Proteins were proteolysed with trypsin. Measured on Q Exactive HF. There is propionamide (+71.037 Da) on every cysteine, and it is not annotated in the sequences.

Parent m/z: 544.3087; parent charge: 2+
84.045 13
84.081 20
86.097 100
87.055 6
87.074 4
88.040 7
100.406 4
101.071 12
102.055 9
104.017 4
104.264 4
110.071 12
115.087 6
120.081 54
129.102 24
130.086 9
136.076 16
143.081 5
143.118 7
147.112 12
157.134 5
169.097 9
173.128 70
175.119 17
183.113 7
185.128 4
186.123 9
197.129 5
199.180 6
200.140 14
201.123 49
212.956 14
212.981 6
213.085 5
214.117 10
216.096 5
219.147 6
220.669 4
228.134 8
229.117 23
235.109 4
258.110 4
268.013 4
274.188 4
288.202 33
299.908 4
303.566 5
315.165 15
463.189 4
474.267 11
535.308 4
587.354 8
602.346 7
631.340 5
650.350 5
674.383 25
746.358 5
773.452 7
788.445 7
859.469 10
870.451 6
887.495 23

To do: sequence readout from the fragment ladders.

Charge 2+ and m/z 544.3087 put the neutral mass of the precursor at 1086.603 Da.

Reading from the C-terminal end, the y series starts at water plus a proton (19.018):
y1 175.119: +156.101 = R
y2 288.202: +113.083 = L/I
y? 474.267: +186.065 = a mass that would fit W, or A + D, or E + G
y? 587.354: +113.087 = L/I
y? 674.383: +87.029 = S
y? 773.452: +99.069 = V
y? 887.495: +114.043 = N
From the final y ion to the whole peptide (MH+): 200.12 = a mass that would fit L/I + S, or T + V

From the N-terminus, the b series, with one proton (1.007) as its origin:
b2 201.123: +200.116 = a mass that would fit L/I + S, or T + V
b3 315.165: +114.042 = N

Sequence with mass gaps: (200.116 Da)NVSL(186.065 Da)LR. I and L are not distinguished.

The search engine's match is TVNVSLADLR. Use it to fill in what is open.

Gap 200.116 -> TV (200.116)
Gap 186.065 -> AD (186.064)
Whole peptide: calculated 1086.603 Da, measured 1086.603.

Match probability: 0.99
Ions assigned: y1 (175.119); y2 (288.202); y4 (474.267); y5 (587.354); y6 (674.383); y7 (773.452); y8 (887.495); b2 (201.123); b3 (315.165); b2-H2O (183.113); a2 (173.128); parent-H2O 2+ (535.308); int LA-CO (157.134); int LA (185.128); int VN-CO (186.123); int VN (214.117); int DL (229.117); L/I immonium (86.097); N immonium (87.055); D immonium (88.040)